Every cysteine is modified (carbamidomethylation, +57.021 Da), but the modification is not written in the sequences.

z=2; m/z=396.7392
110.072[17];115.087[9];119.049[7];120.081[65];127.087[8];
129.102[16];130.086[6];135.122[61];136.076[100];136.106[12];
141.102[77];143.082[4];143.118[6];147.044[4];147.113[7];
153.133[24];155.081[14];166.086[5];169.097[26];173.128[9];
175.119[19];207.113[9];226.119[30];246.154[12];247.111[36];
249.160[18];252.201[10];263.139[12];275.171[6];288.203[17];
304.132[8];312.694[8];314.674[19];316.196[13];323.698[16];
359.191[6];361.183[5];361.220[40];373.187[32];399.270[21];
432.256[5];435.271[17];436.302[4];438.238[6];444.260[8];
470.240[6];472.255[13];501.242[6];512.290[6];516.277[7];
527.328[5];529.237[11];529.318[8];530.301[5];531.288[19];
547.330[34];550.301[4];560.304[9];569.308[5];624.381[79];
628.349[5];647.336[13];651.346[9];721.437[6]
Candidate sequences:
1. APPQFVK[Label:13C(6)] [confident]
Mods: a heavy SILAC label on K7 | Intensity explained: 44% | Bonds covered: 6 of 6 | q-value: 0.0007
Ions assigned:
624.381  y5
141.102  a2
120.081  Imm-F
135.122  y1-H2O
361.220  y6^2
373.187  int PQF
169.097  b2
153.133  y1
399.270  y3
472.255  int PQFV
136.106  y1-NH3
252.201  y2
312.694  y5^2
470.240  int PPQF
721.437  y6
527.328  y4
569.308  int PPQFV

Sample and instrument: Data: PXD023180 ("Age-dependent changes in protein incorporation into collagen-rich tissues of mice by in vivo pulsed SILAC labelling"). The sample is from Mus musculus. Sample conditions: treatment: pulsed SILAC heavy lysine diet. Proteins were subjected to digestion with trypsin. For these spectra the fragmentation method was HCD.